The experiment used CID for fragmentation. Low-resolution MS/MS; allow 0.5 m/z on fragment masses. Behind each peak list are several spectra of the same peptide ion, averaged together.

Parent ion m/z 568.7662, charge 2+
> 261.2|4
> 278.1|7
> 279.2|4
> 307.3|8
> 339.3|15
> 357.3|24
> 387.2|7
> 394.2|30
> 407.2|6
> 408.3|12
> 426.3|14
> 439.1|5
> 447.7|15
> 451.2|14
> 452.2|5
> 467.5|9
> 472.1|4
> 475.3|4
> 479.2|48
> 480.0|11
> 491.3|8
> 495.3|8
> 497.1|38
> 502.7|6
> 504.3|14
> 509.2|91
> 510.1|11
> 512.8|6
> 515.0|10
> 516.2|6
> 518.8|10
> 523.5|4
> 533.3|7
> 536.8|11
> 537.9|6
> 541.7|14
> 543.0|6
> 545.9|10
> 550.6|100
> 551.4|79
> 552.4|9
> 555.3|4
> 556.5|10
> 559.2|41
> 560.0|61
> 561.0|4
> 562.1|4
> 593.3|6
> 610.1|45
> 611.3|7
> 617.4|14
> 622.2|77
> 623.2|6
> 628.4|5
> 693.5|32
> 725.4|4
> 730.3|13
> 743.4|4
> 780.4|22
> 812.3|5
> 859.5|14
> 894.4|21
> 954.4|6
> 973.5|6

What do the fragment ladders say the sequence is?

Neutral precursor mass: 1135.518 Da, from m/z 568.7662 at charge 2+.

Beginning at water plus a proton (19.018), read the y ions from the C-terminus:
y? 307.3: +288.3 = an open gap
y? 394.2: +86.9 = S
y? 509.2: +115.0 = D
y? 622.2: +113.0 = L/I
y? 693.5: +71.3 = A
y? 780.4: +86.9 = S
y? 894.4: +114.0 = N
Step from the final y ion to the whole peptide (MH+): 242.1 = a gap consistent with E + L/I, or K/Q + N

Starting from a proton (1.007), the b series reads from the N-terminus:
b? 357.3: +356.3 = an open gap
b? 628.4: +271.1 = a gap consistent with D + R
b? 743.4: +115.0 = D
From the last b ion to the whole peptide (MH+ - H2O): 375.1 = an open gap

These steps get as far as [242.1]NSALDS[288.3], leaving the gaps open. Each L may be isoleucine.

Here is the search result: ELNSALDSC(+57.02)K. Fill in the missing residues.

EL accounts for the 242.1 gap (calc. 242.127).
C(+57.02)K accounts for the 288.3 gap (calc. 288.126).
Calculated mass 1135.518 Da; observed 1135.518 Da.

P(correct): 99%
Annotation: y2 (307.3) | b3-H2O (339.3) | b3 (357.3) | y3 (394.2) | b4-H2O (426.3) | y8²⁺ (447.7) | y4-H2O (491.3) | y9²⁺ (504.3) | y4 (509.2) | y4 13C (510.1) | prec-H2O²⁺ (560.0) | y5 (622.2) | y5 13C (623.2) | b6 (628.4) | y6 (693.5) | b7-H2O (725.4) | b7 (743.4) | y7 (780.4) | b8-H2O (812.3) | y8 (894.4) | b9-NH3 (973.5)